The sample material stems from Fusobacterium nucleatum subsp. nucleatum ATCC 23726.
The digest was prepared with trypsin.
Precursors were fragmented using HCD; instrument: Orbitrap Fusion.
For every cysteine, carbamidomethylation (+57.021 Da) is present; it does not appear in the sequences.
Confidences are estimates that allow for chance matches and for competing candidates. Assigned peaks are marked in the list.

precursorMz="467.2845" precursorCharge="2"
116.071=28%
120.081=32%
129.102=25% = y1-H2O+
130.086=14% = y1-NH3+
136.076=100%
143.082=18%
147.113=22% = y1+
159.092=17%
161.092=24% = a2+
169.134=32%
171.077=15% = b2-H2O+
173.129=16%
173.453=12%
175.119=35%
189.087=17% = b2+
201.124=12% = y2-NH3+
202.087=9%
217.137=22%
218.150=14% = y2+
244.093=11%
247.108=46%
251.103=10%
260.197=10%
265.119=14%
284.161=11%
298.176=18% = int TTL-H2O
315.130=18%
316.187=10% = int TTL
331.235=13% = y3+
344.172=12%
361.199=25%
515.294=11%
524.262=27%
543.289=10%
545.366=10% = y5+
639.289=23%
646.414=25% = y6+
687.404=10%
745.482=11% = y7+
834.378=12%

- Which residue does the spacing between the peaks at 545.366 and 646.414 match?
  Here the gap is 101.048, a match for threonine (T) with its residue mass of 101.048.

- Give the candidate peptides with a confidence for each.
    STVTTLLAK 99%

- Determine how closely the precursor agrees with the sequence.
  Calculation gives m/z 467.2844, hence an error of +0.2 ppm.

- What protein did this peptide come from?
  Iron-sulfur cluster carrier protein (HMPREF0397_1077, D5RCZ2), residues 31 to 39.

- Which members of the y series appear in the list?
  y1, y2, y3, y5, y6 and y7.